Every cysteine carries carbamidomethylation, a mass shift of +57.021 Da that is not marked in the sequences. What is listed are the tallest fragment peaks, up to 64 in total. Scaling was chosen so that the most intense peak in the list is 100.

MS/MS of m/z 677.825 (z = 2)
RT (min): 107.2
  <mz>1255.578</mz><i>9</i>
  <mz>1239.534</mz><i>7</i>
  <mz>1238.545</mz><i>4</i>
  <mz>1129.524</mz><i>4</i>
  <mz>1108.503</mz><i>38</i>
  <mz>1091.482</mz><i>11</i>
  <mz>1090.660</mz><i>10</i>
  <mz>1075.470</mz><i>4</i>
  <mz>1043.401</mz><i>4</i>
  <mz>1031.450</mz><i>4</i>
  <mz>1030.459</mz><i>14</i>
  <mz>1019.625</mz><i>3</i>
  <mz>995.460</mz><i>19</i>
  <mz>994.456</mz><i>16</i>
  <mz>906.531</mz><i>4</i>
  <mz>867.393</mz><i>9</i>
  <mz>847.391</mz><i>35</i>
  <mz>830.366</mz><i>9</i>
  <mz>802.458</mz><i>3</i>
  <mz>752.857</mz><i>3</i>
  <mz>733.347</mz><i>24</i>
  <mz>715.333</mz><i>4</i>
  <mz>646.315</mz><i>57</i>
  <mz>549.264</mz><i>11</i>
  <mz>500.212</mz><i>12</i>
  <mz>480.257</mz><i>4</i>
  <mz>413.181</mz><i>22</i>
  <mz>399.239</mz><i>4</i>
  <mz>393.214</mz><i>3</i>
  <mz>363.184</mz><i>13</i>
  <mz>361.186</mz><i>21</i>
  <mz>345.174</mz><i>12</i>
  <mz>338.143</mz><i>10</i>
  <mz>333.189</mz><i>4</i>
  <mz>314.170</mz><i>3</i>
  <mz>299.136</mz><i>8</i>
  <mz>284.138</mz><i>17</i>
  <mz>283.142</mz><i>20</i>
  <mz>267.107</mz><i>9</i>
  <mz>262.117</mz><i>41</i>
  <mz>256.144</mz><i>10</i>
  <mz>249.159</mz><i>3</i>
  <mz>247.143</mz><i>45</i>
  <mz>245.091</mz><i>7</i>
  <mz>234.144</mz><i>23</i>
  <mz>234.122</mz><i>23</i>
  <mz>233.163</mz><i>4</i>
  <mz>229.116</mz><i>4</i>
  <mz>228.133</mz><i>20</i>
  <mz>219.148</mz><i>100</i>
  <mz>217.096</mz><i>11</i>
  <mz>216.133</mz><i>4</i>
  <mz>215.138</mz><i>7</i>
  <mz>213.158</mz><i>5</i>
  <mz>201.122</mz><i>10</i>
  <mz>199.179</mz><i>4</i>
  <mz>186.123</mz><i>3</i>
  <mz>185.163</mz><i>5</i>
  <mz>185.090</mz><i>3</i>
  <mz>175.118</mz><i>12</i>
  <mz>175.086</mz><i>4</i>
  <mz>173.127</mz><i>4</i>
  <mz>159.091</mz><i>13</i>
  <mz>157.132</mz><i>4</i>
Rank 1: VFNFNSPWESK
Est. probability: 99%
Elemental formula: C64H87N15O18; Theoretical neutral mass: 1353.6354 Da; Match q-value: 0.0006; Measured neutral mass: 1353.635 Da; Order not fixed by the main ion series: S10-K11
Assigned peaks:
  <mz>1255.578</mz><i>9</i> "y10"
  <mz>1239.534</mz><i>7</i> "?"
  <mz>1238.545</mz><i>4</i> "y10-NH3"
  <mz>1129.524</mz><i>4</i> "?"
  <mz>1108.503</mz><i>38</i> "y9"
  <mz>1091.482</mz><i>11</i> "y9-NH3"
  <mz>1090.660</mz><i>10</i> "?"
  <mz>1075.470</mz><i>4</i> "?"
  <mz>1043.401</mz><i>4</i> "?"
  <mz>1031.450</mz><i>4</i> "?"
  <mz>1030.459</mz><i>14</i> "?"
  <mz>1019.625</mz><i>3</i> "?"
  <mz>995.460</mz><i>19</i> "y8 isotope"
  <mz>994.456</mz><i>16</i> "y8"
  <mz>906.531</mz><i>4</i> "?"
  <mz>867.393</mz><i>9</i> "?"
  <mz>847.391</mz><i>35</i> "y7"
  <mz>830.366</mz><i>9</i> "y7-NH3"
  <mz>802.458</mz><i>3</i> "?"
  <mz>752.857</mz><i>3</i> "?"
  <mz>733.347</mz><i>24</i> "y6"
  <mz>715.333</mz><i>4</i> "y6-H2O"
  <mz>646.315</mz><i>57</i> "y5"
  <mz>549.264</mz><i>11</i> "y4"
  <mz>500.212</mz><i>12</i> "internal SPWE"
  <mz>480.257</mz><i>4</i> "?"
  <mz>413.181</mz><i>22</i> "internal PWE"
  <mz>399.239</mz><i>4</i> "?"
  <mz>393.214</mz><i>3</i> "?"
  <mz>363.184</mz><i>13</i> "y3"
  <mz>361.186</mz><i>21</i> "b3"
  <mz>345.174</mz><i>12</i> "y3-H2O"
  <mz>338.143</mz><i>10</i> "?"
  <mz>333.189</mz><i>4</i> "a3"
  <mz>314.170</mz><i>3</i> "?"
  <mz>299.136</mz><i>8</i> "internal NSP"
  <mz>284.138</mz><i>17</i> "internal PW"
  <mz>283.142</mz><i>20</i> "?"
  <mz>267.107</mz><i>9</i> "?"
  <mz>262.117</mz><i>41</i> "internal FN"
  <mz>256.144</mz><i>10</i> "internal PW-CO"
  <mz>249.159</mz><i>3</i> "?"
  <mz>247.143</mz><i>45</i> "b2"
  <mz>245.091</mz><i>7</i> "?"
  <mz>234.144</mz><i>23</i> "y2"
  <mz>234.122</mz><i>23</i> "internal FN-CO"
  <mz>233.163</mz><i>4</i> "?"
  <mz>229.116</mz><i>4</i> "?"
  <mz>228.133</mz><i>20</i> "?"
  <mz>219.148</mz><i>100</i> "a2"
  <mz>217.096</mz><i>11</i> "?"
  <mz>216.133</mz><i>4</i> "y2-H2O"
  <mz>215.138</mz><i>7</i> "?"
  <mz>213.158</mz><i>5</i> "?"
  <mz>201.122</mz><i>10</i> "?"
  <mz>199.179</mz><i>4</i> "?"
  <mz>186.123</mz><i>3</i> "?"
  <mz>185.163</mz><i>5</i> "?"
  <mz>185.090</mz><i>3</i> "internal SP"
  <mz>175.118</mz><i>12</i> "?"
  <mz>175.086</mz><i>4</i> "?"
  <mz>173.127</mz><i>4</i> "?"
  <mz>159.091</mz><i>13</i> "imm. W"
  <mz>157.132</mz><i>4</i> "?"

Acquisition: Cleaved with trypsin. The measurements were made on Q Exactive.